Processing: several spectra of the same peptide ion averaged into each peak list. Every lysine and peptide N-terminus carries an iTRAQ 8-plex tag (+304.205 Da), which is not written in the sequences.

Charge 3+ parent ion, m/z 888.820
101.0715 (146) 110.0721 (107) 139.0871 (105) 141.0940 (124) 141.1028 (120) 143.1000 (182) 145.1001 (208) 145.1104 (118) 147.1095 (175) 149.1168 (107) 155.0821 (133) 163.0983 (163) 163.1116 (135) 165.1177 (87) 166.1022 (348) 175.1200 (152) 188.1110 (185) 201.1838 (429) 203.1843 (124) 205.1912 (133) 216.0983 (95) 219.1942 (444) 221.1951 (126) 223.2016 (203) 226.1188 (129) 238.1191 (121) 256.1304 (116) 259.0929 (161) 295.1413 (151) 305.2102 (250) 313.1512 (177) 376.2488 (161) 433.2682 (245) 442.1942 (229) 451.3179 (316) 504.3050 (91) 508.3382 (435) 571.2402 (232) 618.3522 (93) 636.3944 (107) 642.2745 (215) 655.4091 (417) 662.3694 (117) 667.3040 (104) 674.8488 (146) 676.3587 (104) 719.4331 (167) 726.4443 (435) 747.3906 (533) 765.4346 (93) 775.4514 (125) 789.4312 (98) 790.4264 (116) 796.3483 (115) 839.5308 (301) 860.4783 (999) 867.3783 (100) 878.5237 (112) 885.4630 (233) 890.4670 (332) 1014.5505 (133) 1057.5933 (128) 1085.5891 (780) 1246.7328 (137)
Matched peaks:
451.3179: y1 +K
508.3382: y2 +G
655.4091: y3 +F
726.4443: y4 +A
839.5308: y5 +I
790.4264: y12++
433.2682: b1 +Q
504.3050: b2 +A
618.3522: b3 +N
747.3906: b4 +E
860.4783: b5 +L
1014.5505: b7 +PG
1085.5891: b8 +A
1057.5933: a8
226.1188: int(PGA)
238.1191: int(APS-H2O)
256.1304: int(APS)
295.1413: int(PSQ-H2O)
313.1512: int(PSQ)
442.1942: int(PSQE)
571.2402: int(PSQEE)
642.2745: int(PSQEEA)
101.0715: imm(Q)
305.2102: intact tag
Sequence: QANELPGAPSQEEAVIAFGK (confidence 0.99)
PTMs: only the fixed ones | Formula: C104[13C]14H190N30[15N]2O37 | Calculated monoisotopic mass: 2663.4380 Da | Protein match: DNA-binding dual transcriptional regulator OmpR (ompR, P0AA16) | Taxon: Escherichia coli | Order not fixed by the main ion series: P6-G7, P9-V15

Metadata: Biological source: Escherichia coli. Fragmentation technique: HCD.